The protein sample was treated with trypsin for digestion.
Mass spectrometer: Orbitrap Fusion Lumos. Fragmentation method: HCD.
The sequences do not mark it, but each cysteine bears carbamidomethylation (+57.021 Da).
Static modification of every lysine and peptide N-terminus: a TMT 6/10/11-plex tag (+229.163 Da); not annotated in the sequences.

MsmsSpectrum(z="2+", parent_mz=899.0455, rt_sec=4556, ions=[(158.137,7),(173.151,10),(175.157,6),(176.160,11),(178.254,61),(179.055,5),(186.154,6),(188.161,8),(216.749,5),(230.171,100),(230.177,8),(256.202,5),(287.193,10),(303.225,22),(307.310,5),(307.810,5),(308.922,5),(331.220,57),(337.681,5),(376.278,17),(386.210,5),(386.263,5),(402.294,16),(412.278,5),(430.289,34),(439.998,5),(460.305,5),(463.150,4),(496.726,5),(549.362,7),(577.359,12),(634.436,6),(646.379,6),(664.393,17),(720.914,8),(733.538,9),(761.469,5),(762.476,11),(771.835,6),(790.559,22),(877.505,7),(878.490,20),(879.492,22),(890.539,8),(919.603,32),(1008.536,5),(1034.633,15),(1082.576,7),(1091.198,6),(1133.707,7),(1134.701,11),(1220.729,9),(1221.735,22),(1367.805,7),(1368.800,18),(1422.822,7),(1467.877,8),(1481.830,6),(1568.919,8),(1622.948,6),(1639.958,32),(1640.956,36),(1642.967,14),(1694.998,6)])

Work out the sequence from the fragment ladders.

For the precursor at m/z 899.0455 in charge state 2+, the neutral mass is 1796.076 Da.

For the y series, read from the C-terminus and start from water plus a proton (19.018):
y1 376.278: +357.260 = K(+229.16)
y2 733.538: +357.260 = K(+229.16)
y3 790.559: +57.021 = G
y4 919.603: +129.044 = E
y5 1034.633: +115.030 = D
y6 1133.707: +99.074 = V
y7 1220.729: +87.022 = S
y8 1367.805: +147.076 = F
Last y ion to whole peptide (MH+): 429.28 = a gap that could be L/I + S, or T + V, after taking off the terminal +229.16

b series, N-terminal end first, starting from the mass of a proton (1.007):
b1 331.220: +330.213 = T with the terminal +229.16
b2 430.289: +99.069 = V
b3 577.359: +147.070 = F
b4 664.393: +87.034 = S
b6 878.490: +214.097 = a gap that could be D + V

So the match is TVFSVDEGKK, and its mass works out to 1796.065 Da.

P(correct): 99%
Ion assignments:
whole tag: 230.171
a1+: 303.225
b1+: 331.220
y1+: 376.278
a2+: 402.294
b2-H2O+: 412.278
b2+: 430.289
a3+: 549.362
b3+: 577.359
b4-H2O+: 646.379
b4+: 664.393
y2+: 733.538
y3+: 790.559
b6+: 878.490
b6+ isotope: 879.492
precursor-NH3++: 890.539
y4+: 919.603
y5+: 1034.633
y6+: 1133.707
y7+: 1220.729
y8+: 1367.805